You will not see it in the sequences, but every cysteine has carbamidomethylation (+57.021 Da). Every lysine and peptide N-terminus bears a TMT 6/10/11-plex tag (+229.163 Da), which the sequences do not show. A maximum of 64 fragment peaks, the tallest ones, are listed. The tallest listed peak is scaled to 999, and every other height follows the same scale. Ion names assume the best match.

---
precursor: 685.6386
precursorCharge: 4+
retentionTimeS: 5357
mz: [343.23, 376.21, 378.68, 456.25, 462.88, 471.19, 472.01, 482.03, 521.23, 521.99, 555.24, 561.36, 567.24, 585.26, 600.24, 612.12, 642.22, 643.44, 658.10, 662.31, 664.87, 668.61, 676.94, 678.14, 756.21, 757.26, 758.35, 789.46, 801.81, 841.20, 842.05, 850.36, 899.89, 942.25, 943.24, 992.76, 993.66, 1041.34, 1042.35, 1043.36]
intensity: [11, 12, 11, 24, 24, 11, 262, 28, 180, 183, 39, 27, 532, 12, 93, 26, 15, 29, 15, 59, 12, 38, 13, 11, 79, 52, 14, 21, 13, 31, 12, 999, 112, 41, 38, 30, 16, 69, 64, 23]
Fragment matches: y10^2 at 850.36 | y10^3 at 567.24 | y11^2 +V at 899.89 | y11^3 at 600.24 | b5 at 756.21 | b6 +W at 942.25 | b6^2 at 472.01 | b7 +V at 1041.34 | b7^2 at 521.23 | b10-H2O^2 at 668.61
Proposed peptide: VADQLWVPDTYFLNDKK
Reliability: firm, 99%
Other contenders: n/a
Chemical formula: C120[13C]12H202N25[15N]3O34; Mass error: +0.0 ppm; Backbone bonds with an ion: 3 of 16; Precursor neutral mass: 2738.525 Da

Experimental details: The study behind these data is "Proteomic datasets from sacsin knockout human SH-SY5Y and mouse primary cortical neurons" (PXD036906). The specimen is from Mus musculus. Peptides were produced with trypsin as the protease. Which fragmentation method? CID. Low-resolution MS/MS; allow 0.5 m/z on fragment masses.